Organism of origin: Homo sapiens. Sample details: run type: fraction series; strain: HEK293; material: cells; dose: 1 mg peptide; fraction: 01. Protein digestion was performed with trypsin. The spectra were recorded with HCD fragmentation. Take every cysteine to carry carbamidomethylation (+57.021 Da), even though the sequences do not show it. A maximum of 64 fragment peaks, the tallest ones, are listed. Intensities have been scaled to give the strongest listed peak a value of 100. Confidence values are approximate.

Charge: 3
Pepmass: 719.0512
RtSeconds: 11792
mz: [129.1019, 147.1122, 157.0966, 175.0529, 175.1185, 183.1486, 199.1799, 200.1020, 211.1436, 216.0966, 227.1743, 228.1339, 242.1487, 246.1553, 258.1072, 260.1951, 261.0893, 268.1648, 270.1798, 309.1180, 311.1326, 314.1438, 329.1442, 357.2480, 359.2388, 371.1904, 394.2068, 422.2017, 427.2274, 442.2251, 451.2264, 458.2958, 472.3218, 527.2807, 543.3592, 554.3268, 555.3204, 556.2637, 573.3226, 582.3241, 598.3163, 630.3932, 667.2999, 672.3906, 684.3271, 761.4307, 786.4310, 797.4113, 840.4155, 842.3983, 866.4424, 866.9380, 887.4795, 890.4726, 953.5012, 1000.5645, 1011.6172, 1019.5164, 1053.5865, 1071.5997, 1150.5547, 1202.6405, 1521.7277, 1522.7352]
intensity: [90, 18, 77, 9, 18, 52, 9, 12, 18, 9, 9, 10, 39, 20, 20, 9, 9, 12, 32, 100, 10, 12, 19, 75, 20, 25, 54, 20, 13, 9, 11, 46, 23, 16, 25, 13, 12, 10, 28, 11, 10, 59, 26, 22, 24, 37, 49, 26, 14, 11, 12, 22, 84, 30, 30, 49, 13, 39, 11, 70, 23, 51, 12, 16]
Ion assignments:
147.1122,y1 +K
260.1951,y2 +L
357.2480,y3 +P
458.2958,y4 +T
573.3226,y5 +D
672.3906,y6 +V
786.4310,y7 +N
887.4795,y8 +T
1000.5645,y9 +L
1071.5997,y10 +A
1202.6405,y11 +M
157.0966,b1 +(+43.01)-I
270.1798,b2 +L
527.2807,b4 +QE
598.3163,b5 +A
840.4155,b7 +QN
953.5012,b8 +L
1053.5865,y10-H2O
129.1019,a1
183.1486,int(PL-CO)
200.1020,int(AQ)
211.1436,int(PL)
216.0966,int(TN)
228.1339,int(NL)
242.1487,int(LQ)
258.1072,int(QE)
311.1326,int(QEA-H2O)
314.1438,int(AQN)
329.1442,int(QEA)
371.1904,int(LQE)
427.2274,int(AQNL)
442.2251,int(LQEA)
Call: (+43.01)-ILQEAQNLMALTNVDTPLK
Estimated probability: 99%
Modifications: carbamylation on the N-terminus; Elemental formula: C93H159N25O31S; Error: -1.7 ppm; Matched intensity: 58%; Order not fixed by the main ion series: Q3-E4, Q6-N7